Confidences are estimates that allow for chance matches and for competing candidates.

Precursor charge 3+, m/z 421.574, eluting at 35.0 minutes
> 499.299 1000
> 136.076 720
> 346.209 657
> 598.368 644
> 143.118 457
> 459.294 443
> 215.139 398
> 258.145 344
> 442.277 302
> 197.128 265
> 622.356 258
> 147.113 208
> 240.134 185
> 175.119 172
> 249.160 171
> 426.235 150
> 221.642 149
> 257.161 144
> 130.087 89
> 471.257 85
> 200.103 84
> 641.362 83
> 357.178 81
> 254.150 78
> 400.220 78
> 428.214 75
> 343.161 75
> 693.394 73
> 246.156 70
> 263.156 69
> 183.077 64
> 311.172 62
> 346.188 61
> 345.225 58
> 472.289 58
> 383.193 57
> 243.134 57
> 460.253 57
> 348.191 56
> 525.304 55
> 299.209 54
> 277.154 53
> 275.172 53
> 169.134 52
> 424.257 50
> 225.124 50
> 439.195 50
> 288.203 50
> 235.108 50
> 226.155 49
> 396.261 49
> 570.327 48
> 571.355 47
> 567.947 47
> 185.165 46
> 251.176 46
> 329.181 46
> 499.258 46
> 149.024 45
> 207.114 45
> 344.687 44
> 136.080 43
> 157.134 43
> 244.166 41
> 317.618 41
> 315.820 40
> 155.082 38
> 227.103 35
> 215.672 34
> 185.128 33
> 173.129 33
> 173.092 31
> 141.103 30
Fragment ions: y1 (147.113); y2 (275.172); y3 (346.209); y4 (459.294); y5 (622.356); y6 (693.394); b2 (299.209); b5 (570.327); b6 (641.362); y1-NH3 (130.087); y2-H2O (257.161); y2-NH3 (258.145); y3-NH3 (329.181); b2-H2O++ (141.103); b5-NH3++ (277.154); a1 (143.118); int(EAAA) (343.161); int(AYI) (348.191); int(KEAA) (400.220); Imm-Y (136.076)
Peptide candidates:
* (+57.02)-IKEAAAYIAQK: long shot, 35%
* IK(+57.02)EAAAYIAQK: long shot, 25%

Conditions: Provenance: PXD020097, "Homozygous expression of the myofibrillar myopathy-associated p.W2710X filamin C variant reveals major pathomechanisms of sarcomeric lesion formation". The sample analysed here came from Mus musculus. Recorded for this sample: material: soleus muscle fiber sarcoplasm, laser-microdissected; extract: tryptic digest. Proteins were digested with trypsin. Which instrument? Q Exactive.